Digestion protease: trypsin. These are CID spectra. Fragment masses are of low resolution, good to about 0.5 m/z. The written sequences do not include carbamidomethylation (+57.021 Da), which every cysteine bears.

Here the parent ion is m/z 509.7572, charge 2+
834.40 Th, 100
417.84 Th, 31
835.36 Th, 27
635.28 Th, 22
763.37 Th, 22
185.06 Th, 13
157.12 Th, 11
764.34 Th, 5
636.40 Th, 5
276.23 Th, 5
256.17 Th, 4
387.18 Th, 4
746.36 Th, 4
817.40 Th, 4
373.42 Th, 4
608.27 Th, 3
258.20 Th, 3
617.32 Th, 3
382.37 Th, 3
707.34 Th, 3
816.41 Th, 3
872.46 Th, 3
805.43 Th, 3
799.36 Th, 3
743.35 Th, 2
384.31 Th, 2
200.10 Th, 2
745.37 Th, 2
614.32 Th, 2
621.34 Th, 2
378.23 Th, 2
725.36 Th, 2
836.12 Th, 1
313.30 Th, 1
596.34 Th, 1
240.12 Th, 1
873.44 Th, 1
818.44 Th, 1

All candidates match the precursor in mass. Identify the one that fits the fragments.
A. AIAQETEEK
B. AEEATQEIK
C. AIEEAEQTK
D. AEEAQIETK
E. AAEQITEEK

Option A: AIAQETEEK. Match counts for b and y ions: 12 for A, 2 for B, 4 for C, 2 for D and 4 for E.

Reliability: 99%
Labelled peaks: 157.12 -> a2, 185.06 -> b2, 256.17 -> b3, 258.20 -> y2-H2O, 276.23 -> y2, 382.37 -> y6(2+), 384.31 -> b4, 387.18 -> y3-H2O, 417.84 -> y7(2+), 596.34 -> b6-H2O, 614.32 -> b6, 617.32 -> y5-H2O, 635.28 -> y5, 636.40 -> y5 iso1, 725.36 -> b7-H2O, 743.35 -> b7, 745.37 -> y6-H2O, 746.36 -> y6-NH3, 763.37 -> y6, 764.34 -> y6 iso1, 816.41 -> y7-H2O, 817.40 -> y7-NH3, 818.44 -> y7-NH3 iso1, 834.40 -> y7, 835.36 -> y7 iso1, 872.46 -> b8, 873.44 -> b8 iso1